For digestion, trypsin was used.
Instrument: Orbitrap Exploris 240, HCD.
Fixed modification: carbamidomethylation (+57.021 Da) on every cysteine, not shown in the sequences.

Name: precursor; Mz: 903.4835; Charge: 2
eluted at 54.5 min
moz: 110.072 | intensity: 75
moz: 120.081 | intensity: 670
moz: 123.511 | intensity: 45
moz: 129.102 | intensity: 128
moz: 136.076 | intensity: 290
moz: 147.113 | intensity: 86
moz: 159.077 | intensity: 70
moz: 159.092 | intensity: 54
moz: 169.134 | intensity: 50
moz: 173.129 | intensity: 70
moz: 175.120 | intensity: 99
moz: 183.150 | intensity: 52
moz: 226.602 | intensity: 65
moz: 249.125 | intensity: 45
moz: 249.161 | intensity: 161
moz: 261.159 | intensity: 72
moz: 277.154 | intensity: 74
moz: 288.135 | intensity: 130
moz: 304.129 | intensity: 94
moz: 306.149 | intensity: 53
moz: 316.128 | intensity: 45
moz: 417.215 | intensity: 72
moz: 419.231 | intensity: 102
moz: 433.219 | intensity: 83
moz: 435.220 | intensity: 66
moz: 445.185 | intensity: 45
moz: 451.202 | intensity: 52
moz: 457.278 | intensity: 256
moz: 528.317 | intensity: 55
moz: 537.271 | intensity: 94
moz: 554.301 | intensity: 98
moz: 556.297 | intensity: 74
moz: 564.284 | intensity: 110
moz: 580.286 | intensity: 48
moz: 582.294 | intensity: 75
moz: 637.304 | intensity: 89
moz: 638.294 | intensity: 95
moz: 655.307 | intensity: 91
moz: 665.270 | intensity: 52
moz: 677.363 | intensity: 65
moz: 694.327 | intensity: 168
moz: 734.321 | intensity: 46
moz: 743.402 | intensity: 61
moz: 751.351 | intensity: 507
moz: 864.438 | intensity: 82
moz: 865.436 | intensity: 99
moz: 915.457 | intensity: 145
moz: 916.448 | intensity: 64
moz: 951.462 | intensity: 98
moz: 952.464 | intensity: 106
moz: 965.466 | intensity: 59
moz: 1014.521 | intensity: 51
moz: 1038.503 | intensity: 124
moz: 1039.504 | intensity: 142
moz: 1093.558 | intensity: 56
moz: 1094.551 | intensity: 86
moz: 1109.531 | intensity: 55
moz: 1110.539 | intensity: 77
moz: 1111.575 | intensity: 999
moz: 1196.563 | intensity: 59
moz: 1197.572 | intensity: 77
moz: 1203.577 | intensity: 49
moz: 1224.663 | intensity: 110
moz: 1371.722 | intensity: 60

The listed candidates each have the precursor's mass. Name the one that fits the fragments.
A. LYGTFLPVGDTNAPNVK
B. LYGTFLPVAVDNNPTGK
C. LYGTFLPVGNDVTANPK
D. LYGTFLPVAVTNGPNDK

A
Matching b and y ions: 13 for A, 10 for B, 10 for C and 10 for D.

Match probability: 0.99
Identified fragments:
ion	m/z
F immonium	120.08
y1-H2O	129.10
Y immonium	136.08
y1	147.11
internal GT	159.08
internal TF	249.13
a2	249.16
internal FL	261.16
b2	277.15
b4-H2O	417.22
internal GTFL	419.23
b4	435.22
y4	457.28
y5	528.32
a5	554.30
y11++	556.30
b5-H2O	564.28
b5	582.29
b6-H2O	677.36
y7	743.40
y9	915.46
y10	1014.52
y11-H2O	1093.56
y11-NH3	1094.55
y11	1111.58
y12	1224.66
y13	1371.72
Probably mixed in: GGGGSFGYSYGGGSGGGFSASSLGGGFGGGSR (3+, m/z 902.40): y1 175.12, b5 316.13, y5 433.22, y6 580.29, y7 637.30, y8 694.33, y9 751.35, y10 864.44, y11 951.46, y12 1038.50, y13 1109.53, y14 1196.56